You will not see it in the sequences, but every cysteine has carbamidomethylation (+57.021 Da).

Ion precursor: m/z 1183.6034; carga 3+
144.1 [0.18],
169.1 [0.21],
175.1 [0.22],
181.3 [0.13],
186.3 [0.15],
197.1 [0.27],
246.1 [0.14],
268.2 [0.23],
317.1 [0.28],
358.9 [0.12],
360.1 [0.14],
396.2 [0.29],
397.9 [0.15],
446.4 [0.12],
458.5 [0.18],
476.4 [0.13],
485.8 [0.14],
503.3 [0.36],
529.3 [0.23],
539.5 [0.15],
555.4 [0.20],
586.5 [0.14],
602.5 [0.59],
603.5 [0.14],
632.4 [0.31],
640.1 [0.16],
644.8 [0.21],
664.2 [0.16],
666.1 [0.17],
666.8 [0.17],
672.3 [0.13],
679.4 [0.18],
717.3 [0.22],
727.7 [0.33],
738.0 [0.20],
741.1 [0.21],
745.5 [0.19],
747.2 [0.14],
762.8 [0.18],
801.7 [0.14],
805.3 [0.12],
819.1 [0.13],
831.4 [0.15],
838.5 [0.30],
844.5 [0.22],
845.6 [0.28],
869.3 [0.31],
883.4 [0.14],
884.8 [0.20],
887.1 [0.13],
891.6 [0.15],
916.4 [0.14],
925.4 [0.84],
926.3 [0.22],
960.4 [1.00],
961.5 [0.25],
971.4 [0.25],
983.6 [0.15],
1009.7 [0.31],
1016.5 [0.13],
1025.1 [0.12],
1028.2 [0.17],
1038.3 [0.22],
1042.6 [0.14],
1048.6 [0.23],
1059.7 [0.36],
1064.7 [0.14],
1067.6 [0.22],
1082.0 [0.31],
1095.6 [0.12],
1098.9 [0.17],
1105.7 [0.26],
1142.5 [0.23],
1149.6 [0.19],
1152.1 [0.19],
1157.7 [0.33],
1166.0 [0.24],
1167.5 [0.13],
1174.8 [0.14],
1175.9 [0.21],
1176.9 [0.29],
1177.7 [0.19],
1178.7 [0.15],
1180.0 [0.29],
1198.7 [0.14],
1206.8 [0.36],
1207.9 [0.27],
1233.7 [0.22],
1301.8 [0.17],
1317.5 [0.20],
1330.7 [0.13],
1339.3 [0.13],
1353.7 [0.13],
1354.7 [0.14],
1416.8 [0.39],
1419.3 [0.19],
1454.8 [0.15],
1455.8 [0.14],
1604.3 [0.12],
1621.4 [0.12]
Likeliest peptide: GKFDAIIVETTGLADPAPVAQTFFVDQDVGEAAR (very high, 99%)
Precursor mass error: +1.4 ppm | Backbone bonds with an ion: 20 of 33 | Order taken from the database: G1-K2, F3-I6, E9-T11, G12-D15, P16-A17, P18-Q21
Peak annotations: {"175.1": "y1", "246.1": "y2", "317.1": "y3", "446.4": "y4", "503.3": "y5", "602.5": "y6", "717.3": "y7", "845.6": "y8", "960.4": "y9", "1059.7": "y10", "1206.8": "y11", "1353.7": "y12", "1454.8": "y13", "925.4": "y17(2+)", "1009.7": "y19(2+)", "186.3": "b2", "632.4": "b6", "745.5": "b7", "844.5": "b8", "1175.9": "b11", "1098.9": "b22(2+)", "169.1": "b2-17", "1157.7": "b11-18", "1416.8": "b14 or b27(2+)", "603.5": "y6 iso1", "961.5": "y9 iso1", "1207.9": "y11 iso1", "1354.7": "y12 iso1", "1455.8": "y13 iso1"}

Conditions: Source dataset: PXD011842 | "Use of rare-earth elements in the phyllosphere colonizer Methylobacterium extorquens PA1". The sample comes from Methylorubrum extorquens PA1. Sample conditions: strain: PA1; material: bacterial cells. Enzymatic digestion was performed using trypsin. MS instrument: Orbitrap Fusion | fragmentation: HCD. MS2 resolution: low (0.5 m/z tolerance).